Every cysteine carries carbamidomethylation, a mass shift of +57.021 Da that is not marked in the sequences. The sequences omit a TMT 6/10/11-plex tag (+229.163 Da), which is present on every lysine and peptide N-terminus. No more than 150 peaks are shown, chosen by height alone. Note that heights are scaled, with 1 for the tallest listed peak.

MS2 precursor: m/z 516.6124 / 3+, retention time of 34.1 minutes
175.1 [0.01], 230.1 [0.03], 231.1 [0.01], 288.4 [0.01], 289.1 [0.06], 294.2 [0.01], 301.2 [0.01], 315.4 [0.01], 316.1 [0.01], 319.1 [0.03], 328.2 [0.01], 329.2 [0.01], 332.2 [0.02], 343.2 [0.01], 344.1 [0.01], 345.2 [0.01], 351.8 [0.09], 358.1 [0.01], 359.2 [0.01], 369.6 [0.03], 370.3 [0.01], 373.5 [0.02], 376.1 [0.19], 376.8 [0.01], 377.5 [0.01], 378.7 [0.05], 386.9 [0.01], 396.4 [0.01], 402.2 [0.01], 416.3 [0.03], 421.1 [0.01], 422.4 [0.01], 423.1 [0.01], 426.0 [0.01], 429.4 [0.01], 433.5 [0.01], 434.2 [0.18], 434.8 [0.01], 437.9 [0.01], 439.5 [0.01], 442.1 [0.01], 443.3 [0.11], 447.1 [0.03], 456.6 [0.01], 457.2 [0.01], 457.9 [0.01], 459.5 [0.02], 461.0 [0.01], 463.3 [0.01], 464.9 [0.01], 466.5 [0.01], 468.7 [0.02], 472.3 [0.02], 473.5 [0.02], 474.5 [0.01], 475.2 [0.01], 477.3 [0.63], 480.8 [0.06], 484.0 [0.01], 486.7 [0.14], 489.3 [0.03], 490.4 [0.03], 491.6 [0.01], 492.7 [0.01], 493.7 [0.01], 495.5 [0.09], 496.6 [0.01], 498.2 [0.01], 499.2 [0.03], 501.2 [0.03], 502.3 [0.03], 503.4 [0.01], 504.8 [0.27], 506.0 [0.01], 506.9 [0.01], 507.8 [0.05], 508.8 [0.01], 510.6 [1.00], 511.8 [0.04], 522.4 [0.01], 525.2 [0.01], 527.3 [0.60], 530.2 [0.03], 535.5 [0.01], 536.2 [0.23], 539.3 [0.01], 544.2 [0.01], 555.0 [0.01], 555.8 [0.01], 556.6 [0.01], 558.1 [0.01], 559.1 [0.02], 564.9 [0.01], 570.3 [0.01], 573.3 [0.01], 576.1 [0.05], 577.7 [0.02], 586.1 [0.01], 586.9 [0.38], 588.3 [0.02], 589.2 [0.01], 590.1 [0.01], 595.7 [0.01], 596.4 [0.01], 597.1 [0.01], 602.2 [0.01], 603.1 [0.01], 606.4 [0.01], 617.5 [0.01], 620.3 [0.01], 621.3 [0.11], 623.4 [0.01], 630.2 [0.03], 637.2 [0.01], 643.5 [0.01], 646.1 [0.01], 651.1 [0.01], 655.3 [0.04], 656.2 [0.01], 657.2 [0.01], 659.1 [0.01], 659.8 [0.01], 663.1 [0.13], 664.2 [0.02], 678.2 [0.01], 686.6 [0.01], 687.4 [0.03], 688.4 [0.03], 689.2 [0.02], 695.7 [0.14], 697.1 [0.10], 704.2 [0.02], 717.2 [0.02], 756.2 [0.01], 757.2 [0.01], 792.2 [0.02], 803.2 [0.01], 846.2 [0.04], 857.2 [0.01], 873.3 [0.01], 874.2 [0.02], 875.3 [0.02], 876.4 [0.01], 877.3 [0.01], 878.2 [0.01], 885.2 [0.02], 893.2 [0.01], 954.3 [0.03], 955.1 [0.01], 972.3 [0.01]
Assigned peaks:
  289.1 y2 +NR
  376.1 y3 +S
  477.3 y4 +T
  663.1 y6 +SV
  332.2 y6(2+)
  792.2 y7 +E
  447.1 y8(2+) +T
  527.3 b3 +LPS
  655.3 b4 +Q
  443.3 b6(2+) +TE
  486.7 b7(2+) +S
  536.2 b8(2+) +V
  586.9 b9(2+) +T
  687.4 b11(2+) +SN
  434.2 b6-H2O(2+)
  621.3 b10-H2O(2+)
  510.6 precursor-H2O(3+)
  656.2 b4 iso1
  664.2 y6 iso1
Suggested sequence: LPSQTESVTSNR
ID confidence: almost certain
Lower-ranked matches: none
Mods: only the fixed ones
Calculated mass: 1546.8154 Da
Bonds covered: 9 of 11
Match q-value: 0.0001
Source protein: AP2-associated protein kinase 1 (Aak1, Q3UHJ0)
Location: 842-853
Taxon: Mus musculus
Measured neutral mass: 1546.815 Da
Order not shown by the fragments: L1-S3

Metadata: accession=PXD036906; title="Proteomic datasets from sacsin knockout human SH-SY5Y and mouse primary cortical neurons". Origin (species): Mus musculus. Protein digestion was performed with trypsin. Precursors were fragmented using CID. Fragment tolerance: 0.5 m/z.